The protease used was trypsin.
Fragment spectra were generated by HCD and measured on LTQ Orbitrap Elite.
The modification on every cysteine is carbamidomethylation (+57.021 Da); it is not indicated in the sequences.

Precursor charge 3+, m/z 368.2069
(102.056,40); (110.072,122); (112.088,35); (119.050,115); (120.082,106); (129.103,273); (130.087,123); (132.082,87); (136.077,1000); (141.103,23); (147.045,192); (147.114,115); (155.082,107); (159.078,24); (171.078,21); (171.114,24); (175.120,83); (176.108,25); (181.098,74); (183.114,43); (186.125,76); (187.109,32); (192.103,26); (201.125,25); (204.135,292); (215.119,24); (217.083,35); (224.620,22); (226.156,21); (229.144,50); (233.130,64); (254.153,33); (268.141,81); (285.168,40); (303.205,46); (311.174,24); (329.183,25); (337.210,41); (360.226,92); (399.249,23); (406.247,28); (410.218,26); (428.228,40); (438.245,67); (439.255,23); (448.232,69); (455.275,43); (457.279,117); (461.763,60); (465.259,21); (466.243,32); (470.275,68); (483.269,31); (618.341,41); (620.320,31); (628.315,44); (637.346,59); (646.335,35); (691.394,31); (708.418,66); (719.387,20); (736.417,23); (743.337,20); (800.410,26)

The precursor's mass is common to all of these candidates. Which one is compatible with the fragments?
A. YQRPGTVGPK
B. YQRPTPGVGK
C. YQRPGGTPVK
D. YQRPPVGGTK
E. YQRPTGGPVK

Best fit: B
Matches among the b and y ions: 5 for A, 12 for B, 5 for C, 6 for D and 8 for E.

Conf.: 99%
Assignments: y1 at 147.11, y2 at 204.14, y3 at 303.21, y4 at 360.23, y5 at 457.28, y5^2 at 229.14, y8^2 at 406.25, y9^2 at 470.28, b3 at 448.23, b3^2 at 224.62, b5 at 646.34, b7 at 800.41, y1-H2O at 129.10, y1-NH3 at 130.09, y2-H2O at 186.13, y2-NH3 at 187.11, y9-NH3^2 at 461.76, a5 at 618.34, int PG at 155.08, int PGV at 254.15, int QR at 285.17, int PGVG at 311.17, int QRPT at 483.27, immonium R-NH3 at 112.09, immonium Y at 136.08